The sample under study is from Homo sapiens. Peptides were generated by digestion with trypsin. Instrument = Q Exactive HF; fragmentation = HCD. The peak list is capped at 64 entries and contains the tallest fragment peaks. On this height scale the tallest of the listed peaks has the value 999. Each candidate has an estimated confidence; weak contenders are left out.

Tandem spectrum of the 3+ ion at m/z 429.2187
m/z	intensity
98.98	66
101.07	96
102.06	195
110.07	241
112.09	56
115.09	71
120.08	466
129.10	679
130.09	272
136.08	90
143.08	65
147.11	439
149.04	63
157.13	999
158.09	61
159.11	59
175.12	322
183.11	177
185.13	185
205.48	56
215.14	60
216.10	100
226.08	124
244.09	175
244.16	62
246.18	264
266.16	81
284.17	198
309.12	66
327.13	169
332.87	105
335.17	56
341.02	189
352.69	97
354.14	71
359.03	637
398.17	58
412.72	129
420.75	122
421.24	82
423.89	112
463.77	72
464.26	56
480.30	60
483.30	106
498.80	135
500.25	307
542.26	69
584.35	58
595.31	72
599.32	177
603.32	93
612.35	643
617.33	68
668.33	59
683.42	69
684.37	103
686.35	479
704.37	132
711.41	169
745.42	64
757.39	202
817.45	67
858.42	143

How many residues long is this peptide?
Peptide length = 12 residues.

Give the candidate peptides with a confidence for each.
AIENTASVSEHK
Reliability: near certain

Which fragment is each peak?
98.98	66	?
101.07	96	?
102.06	195	Imm-E
110.07	241	Imm-H
112.09	56	?
115.09	71	?
120.08	466	?
129.10	679	y1-H2O
130.09	272	y1-NH3
136.08	90	?
143.08	65	?
147.11	439	y1
149.04	63	?
157.13	999	a2
158.09	61	?
159.11	59	?
175.12	322	?
183.11	177	?
185.13	185	b2
205.48	56	?
215.14	60	?
216.10	100	?
226.08	124	?
244.09	175	?
244.16	62	?
246.18	264	?
266.16	81	y2-H2O
284.17	198	y2
309.12	66	?
327.13	169	?
332.87	105	?
335.17	56	y6-NH3 2+
341.02	189	?
352.69	97	?
354.14	71	internal SEH
359.03	637	?
398.17	58	?
412.72	129	?
420.75	122	?
421.24	82	?
423.89	112	?
463.77	72	?
464.26	56	?
480.30	60	?
483.30	106	?
498.80	135	?
500.25	307	y4
542.26	69	y10-H2O 2+
584.35	58	?
595.31	72	?
599.32	177	y5
603.32	93	?
612.35	643	?
617.33	68	?
668.33	59	y6-H2O
683.42	69	?
684.37	103	?
686.35	479	y6
704.37	132	?
711.41	169	?
745.42	64	?
757.39	202	y7
817.45	67	?
858.42	143	?

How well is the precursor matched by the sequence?
With a calculated m/z of 429.2176, the error comes to +2.5 ppm.

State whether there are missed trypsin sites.
Missed sites: 0.

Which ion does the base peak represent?
The signal at m/z 157.13 is annotated a2: the first 2 residues (AI), charge 1+, minus CO.

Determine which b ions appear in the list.
b2.